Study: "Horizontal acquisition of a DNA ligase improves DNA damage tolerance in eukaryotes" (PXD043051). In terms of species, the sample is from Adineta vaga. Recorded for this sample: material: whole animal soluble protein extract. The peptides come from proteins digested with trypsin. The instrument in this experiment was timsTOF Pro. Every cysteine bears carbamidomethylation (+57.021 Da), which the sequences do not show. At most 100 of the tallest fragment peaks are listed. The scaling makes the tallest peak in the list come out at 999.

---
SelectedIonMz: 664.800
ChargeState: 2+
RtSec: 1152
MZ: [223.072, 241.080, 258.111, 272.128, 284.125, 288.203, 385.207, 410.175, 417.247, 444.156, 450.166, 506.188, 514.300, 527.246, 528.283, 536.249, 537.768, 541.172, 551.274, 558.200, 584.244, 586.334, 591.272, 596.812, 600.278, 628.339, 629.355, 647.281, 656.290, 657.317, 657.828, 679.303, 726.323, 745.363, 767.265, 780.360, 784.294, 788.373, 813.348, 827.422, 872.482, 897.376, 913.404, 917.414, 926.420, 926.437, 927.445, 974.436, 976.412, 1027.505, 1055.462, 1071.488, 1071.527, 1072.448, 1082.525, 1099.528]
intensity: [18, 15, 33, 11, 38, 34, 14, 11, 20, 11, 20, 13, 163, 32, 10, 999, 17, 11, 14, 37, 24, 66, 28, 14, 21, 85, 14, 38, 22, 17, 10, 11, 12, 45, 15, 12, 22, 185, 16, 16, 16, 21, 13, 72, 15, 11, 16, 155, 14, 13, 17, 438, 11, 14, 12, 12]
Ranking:
#1 EQPGECNPELR, probability 99%
Elemental formula: C53H85N17O21S
Monoisotopic mass: 1327.5827 Da
Intensity explained: 78%
Backbone bonds with an ion: 9 of 10
Measured neutral mass: 1327.585 Da
Order not fixed by the main ion series: L10-R11
Peak annotations:
b2-NH3: 241.080
b2: 258.111
internal-PGE: 284.125
y2: 288.203
y3: 417.247
internal-PGEC: 444.156
y4: 514.300
y9-H2O++: 527.246
y9++: 536.249
internal-PGECN: 558.200
y10-H2O++: 591.272
y10++: 600.278
y5: 628.339
parent-NH3++: 656.290
y6: 788.373
y7: 917.414
y8: 974.436
y9: 1071.488